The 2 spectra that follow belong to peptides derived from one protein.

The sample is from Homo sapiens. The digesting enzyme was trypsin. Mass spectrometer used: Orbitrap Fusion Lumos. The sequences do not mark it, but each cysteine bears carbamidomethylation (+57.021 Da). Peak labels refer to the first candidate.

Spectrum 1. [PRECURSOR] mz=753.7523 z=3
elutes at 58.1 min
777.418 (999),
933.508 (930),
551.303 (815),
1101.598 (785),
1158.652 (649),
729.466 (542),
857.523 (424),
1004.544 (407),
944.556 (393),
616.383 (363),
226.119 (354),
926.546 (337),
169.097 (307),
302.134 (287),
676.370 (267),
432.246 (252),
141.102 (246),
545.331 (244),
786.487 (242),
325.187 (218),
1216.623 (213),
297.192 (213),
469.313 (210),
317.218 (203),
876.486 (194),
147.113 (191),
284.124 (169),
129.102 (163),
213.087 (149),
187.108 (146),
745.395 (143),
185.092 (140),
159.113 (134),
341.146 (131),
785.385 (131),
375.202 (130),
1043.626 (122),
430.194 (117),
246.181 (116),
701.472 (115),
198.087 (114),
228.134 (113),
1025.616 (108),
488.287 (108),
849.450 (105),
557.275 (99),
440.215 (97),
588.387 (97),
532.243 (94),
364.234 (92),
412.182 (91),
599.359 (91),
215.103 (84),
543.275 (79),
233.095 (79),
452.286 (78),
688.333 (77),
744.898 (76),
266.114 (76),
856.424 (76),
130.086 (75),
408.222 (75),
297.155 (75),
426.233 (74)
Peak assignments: 129.102 is y1-H2O | 130.086 is y1-NH3 | 141.102 is int. PA-CO | 147.113 is y1 | 159.113 is y3^2 | 169.097 is int. PA | 185.092 is int. DP-CO | 187.108 is int. SV | 213.087 is int. DP | 215.103 is int. VD | 226.119 is int. PAG | 228.134 is int. LN | 233.095 is int. TM | 246.181 is y2 | 284.124 is int. DPA | 302.134 is int. SVD | 317.218 is y3 | 325.187 is int. PAGV | 341.146 is int. DPAG | 375.202 is int. NLF | 426.233 is int. PAGVT | 432.246 is y4 | 452.286 is b4-NH3 | 469.313 is b4 | 488.287 is int. LNLF | 545.331 is y5 | 551.303 is y11^2 | 557.275 is int. PAGVTM | 588.387 is a5 | 599.359 is b5-NH3 | 616.383 is b5 | 676.370 is y6 | 701.472 is a6 | 729.466 is b6 | 777.418 is y7 | 786.487 is b7 | 849.450 is b17-NH3^2 | 857.523 is b8 | 876.486 is y8 | 926.546 is b9-H2O | 933.508 is y9 | 944.556 is b9 | 1004.544 is y10 | 1025.616 is b10-H2O | 1043.626 is b10 | 1101.598 is y11 | 1158.652 is b11 | 1216.623 is y12
Candidates:
  KLNLFIGASVDPAGVTMIDAVK (confidence 99%)

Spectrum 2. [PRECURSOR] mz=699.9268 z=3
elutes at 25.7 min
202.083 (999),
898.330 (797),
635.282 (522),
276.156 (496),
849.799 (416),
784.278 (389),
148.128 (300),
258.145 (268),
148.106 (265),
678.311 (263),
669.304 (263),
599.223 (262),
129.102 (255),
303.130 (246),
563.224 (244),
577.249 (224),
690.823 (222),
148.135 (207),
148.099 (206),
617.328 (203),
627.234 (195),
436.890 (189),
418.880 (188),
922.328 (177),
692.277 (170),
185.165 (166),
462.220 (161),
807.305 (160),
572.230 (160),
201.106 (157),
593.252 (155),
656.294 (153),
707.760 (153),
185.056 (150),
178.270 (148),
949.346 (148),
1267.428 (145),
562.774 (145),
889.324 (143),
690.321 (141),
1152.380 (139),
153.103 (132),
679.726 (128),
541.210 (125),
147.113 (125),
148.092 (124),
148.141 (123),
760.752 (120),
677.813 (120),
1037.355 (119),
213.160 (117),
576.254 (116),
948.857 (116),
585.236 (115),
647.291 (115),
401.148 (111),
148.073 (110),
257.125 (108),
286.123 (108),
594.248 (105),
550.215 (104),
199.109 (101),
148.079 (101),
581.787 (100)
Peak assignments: 129.102 is y1-H2O | 147.113 is y1 | 185.056 is b2-NH3 | 199.109 is int. TP | 202.083 is b2 | 258.145 is y2-H2O | 276.156 is y2 | 286.123 is int. PMG | 303.130 is b3 | 401.148 is int. PMGD | 462.220 is y4 | 577.249 is y5 | 599.223 is y16^3 | 692.277 is y6 | 784.278 is y14^2 | 807.305 is y7 | 849.799 is y15^2 | 889.324 is y16-H2O^2 | 898.330 is y16^2 | 922.328 is y8 | 948.857 is y17^2 | 1037.355 is y9 | 1152.380 is y10 | 1267.428 is y11
Candidates:
  SNTPMGDKDDDDDDDADEK (confidence 99%)

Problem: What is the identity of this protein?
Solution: E3 ubiquitin-protein ligase UBR4 (UBR4, Q5T4S7).